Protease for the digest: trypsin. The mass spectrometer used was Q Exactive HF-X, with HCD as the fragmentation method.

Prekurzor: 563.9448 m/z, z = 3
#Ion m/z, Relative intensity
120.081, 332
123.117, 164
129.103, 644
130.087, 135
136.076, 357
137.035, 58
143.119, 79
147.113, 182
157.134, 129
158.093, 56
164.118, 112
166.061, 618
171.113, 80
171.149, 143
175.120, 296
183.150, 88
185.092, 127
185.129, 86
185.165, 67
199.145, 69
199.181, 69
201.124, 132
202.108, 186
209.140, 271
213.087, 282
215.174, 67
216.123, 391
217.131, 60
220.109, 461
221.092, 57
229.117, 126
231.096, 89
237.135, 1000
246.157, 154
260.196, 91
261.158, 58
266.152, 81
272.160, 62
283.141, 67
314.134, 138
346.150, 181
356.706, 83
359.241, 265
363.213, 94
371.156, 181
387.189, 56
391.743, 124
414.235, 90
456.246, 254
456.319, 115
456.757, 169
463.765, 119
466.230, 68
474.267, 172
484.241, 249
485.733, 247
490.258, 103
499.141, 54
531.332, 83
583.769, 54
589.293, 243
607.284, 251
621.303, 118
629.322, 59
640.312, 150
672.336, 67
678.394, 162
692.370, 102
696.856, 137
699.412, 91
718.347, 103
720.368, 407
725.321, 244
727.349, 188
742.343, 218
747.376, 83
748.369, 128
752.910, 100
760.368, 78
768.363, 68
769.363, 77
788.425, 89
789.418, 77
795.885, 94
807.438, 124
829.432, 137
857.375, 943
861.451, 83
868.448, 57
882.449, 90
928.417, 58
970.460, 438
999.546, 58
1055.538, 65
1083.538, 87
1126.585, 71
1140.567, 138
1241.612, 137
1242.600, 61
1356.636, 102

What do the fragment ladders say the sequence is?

A neutral mass of 1688.813 Da follows from the precursor at m/z 563.9448 with charge 3+.

y series | from C-terminus | start H2O + H+ (19.018):
y1 175.120: +156.102 = R
y2 246.157: +71.037 = A
y3 359.241: +113.084 = L/I
y4 474.267: +115.026 = D
y5 589.293: +115.026 = D
y6 742.343: +153.050 = H(+15.99)
y7 857.375: +115.032 = D
y8 970.460: +113.085 = L/I
y9 1083.538: +113.078 = L/I
y10 1140.567: +57.029 = G
y11 1241.612: +101.045 = T
y12 1356.636: +115.024 = D
Between the last y ion and the whole peptide (MH+): 333.18 = an unassigned stretch

The b-ion series, read from the N-terminus, with a start of 1.007 (one proton):
b2 237.135: +236.128 = a gap consistent with H + V
b? 607.284: +370.149 = an unassigned stretch
b? 720.368: +113.084 = L/I

Given the precursor mass, the b ion at 237.135 and the y ion at 1356.636 break bonds that are 97.06 apart: P

These steps get as far as [gap 236.128]PDTGLLDH[Oxidation]DDLAR, leaving the gaps open. L stands for leucine or isoleucine, which have the same mass.

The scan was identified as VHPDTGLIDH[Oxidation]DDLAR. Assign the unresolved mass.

236.128: VH, 236.127 by calculation
Total: 1688.812 Da calculated, 1688.813 Da from the precursor.

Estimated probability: 90%
Peaks accounted for: 158.093 y(1)-NH3, 175.120 y(1), 209.140 a(2), 237.135 b(2), 246.157 y(2), 272.160 internal TGL, 314.134 internal PDT, 359.241 y(3), 371.156 internal PDTG, 387.189 internal DTGL, 474.267 y(4), 484.241 internal PDTGL, 485.733 y(8)^2, 499.141 internal DH[Oxidation]DD, 589.293 y(5), 607.284 b(6), 621.303 y(11)^2, 692.370 a(7), 718.347 y(13)-H2O^2, 720.368 b(7), 725.321 y(6)-NH3, 727.349 y(13)^2, 742.343 y(6), 795.885 y(14)^2, 857.375 y(7), 970.460 y(8), 1083.538 y(9), 1140.567 y(10), 1241.612 y(11), 1356.636 y(12)